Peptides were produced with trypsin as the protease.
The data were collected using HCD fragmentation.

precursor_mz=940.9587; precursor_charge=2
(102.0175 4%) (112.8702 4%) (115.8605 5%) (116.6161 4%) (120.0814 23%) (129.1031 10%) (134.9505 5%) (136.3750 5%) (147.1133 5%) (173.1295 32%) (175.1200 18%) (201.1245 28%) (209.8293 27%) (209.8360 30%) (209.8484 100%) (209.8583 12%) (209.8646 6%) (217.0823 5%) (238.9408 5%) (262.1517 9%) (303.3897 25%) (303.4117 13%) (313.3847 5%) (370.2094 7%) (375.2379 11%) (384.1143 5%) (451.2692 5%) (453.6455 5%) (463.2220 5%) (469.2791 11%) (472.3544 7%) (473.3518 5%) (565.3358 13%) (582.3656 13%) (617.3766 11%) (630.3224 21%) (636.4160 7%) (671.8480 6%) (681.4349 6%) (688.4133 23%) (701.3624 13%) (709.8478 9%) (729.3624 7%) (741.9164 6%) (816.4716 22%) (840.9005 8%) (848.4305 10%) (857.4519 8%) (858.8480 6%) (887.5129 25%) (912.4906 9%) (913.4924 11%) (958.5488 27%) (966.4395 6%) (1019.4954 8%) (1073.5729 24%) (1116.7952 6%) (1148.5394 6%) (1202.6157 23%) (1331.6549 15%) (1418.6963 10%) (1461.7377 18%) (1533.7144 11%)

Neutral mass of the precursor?
It comes to 1879.903 Da, via (m/z − 1.00728) × 2.

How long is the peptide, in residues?
It has 17 residues.

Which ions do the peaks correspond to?
a2 at 173.1295 | b2 at 201.1245 | y9 at 958.5488 | y8 at 887.5129 | y10 at 1073.5729 | y6 at 688.4133 | imm F at 120.0814 | y11 at 1202.6157 | y7 at 816.4716 | y1 at 175.1200 | y12 at 1331.6549 | y14 at 1533.7144 | y5 at 617.3766 | y3 at 375.2379 | y13 at 1418.6963 | y2 at 262.1517 | y13²⁺ at 709.8478 | y15²⁺ at 840.9005 | int(SE) at 217.0823 | b4 at 463.2220

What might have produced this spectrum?
SLFDSEEDAAQANKLSR (confidence 99%)

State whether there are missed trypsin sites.
1 in total, after K14.

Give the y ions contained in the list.
y1, y2, y3, y5, y6, y7, y8, y9, y10, y11, y12, y13, y14 and y15.